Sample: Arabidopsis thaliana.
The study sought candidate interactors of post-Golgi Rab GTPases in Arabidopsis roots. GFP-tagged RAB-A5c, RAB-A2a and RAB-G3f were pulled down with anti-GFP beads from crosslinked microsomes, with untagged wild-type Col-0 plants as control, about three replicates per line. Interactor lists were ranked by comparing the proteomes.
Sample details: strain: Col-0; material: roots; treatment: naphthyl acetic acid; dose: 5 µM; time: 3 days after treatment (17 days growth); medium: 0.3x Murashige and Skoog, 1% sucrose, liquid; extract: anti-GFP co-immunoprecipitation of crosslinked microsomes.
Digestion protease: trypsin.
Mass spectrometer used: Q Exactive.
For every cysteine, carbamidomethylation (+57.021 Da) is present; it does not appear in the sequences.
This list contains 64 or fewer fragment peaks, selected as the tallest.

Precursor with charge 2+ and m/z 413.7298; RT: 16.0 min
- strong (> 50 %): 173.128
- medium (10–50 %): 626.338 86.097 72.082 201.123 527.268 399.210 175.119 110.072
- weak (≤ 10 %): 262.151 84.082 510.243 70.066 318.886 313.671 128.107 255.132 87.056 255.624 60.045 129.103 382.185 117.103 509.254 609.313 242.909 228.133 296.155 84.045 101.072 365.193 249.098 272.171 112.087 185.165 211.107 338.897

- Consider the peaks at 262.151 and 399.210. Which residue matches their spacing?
  With a residue mass of 137.059, histidine (H) matches the gap of 137.059.

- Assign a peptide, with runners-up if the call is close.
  {"SIVQHSR": "99%"}

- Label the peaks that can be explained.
  175.119	y1+
262.151	y2+
399.210	y3+
527.268	y4+
626.338	y5+
313.671	y5++
201.123	b2+
382.185	y3-NH3+
509.254	y4-H2O+
510.243	y4-NH3+
255.132	y4-H2O++
255.624	y4-NH3++
609.313	y5-NH3+
60.045	a1+
173.128	a2+
228.133	int(VQ)
365.193	int(VQH)
72.082	Imm-V
84.045	Imm-Q-NH3
86.097	Imm-L/I
101.072	Imm-Q
110.072	Imm-H
112.087	Imm-R-NH3